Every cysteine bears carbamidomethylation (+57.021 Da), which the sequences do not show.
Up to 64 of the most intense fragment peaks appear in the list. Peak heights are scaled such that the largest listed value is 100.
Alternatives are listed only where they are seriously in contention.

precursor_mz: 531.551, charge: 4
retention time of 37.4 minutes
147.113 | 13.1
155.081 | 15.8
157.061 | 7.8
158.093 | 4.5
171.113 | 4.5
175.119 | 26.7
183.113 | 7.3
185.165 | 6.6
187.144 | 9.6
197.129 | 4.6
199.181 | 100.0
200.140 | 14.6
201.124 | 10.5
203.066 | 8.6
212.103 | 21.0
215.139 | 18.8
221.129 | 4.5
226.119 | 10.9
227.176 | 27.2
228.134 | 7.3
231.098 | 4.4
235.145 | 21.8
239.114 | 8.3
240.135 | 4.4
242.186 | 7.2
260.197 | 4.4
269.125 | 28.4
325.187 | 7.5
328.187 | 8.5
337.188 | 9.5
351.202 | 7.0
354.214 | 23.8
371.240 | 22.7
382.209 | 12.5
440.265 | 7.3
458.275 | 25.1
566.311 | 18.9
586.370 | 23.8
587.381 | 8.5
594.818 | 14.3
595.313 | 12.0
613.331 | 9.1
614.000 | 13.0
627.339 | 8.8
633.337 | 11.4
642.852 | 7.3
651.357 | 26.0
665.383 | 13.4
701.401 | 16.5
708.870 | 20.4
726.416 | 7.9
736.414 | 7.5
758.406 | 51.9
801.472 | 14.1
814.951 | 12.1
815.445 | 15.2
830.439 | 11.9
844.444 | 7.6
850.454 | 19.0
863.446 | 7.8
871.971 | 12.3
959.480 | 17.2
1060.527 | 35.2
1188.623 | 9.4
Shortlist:
  LLGPNIVDLKTEEDKSPVR | confident, 99%
Modified residues: none
Explained intensity: 70%
Bonds covered: 16 of 18
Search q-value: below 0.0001
Species: Mus musculus
Neutral mass: 2122.175 Da
Stretches of unproven order: P17-V18
Fragment ions: 175.119 -> y1, 371.240 -> y3, 458.275 -> y4, 586.370 -> y5, 701.401 -> y6, 351.202 -> y6++, 830.439 -> y7, 959.480 -> y8, 1060.527 -> y9, 1188.623 -> y10, 594.818 -> y10++, 651.357 -> y11++, 708.870 -> y12++, 758.406 -> y13++, 814.951 -> y14++, 871.971 -> y15++, 614.000 -> y16+++, 227.176 -> b2, 158.093 -> y1-NH3, 354.214 -> y3-NH3, 440.265 -> y4-H2O, 221.129 -> y4-NH3++, 642.852 -> y11-NH3++, 199.181 -> a2, 155.081 -> int GP, 171.113 -> int LG, 197.129 -> int PV, 200.140 -> int NI-CO, 212.103 -> int PN, 228.134 -> int NI, 231.098 -> int TE, 242.186 -> int LK, 269.125 -> int GPN, 325.187 -> int PNI, 328.187 -> int IVD, 382.209 -> int LGPN, 815.445 -> y14++ isotope

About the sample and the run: In terms of species, the sample is from Mus musculus. Sample conditions: strain: GAN-KP gastric cancer cells; material: extracellular vesicles from conditioned medium. Proteolysis: trypsin. Acquisition instrument: Q Exactive.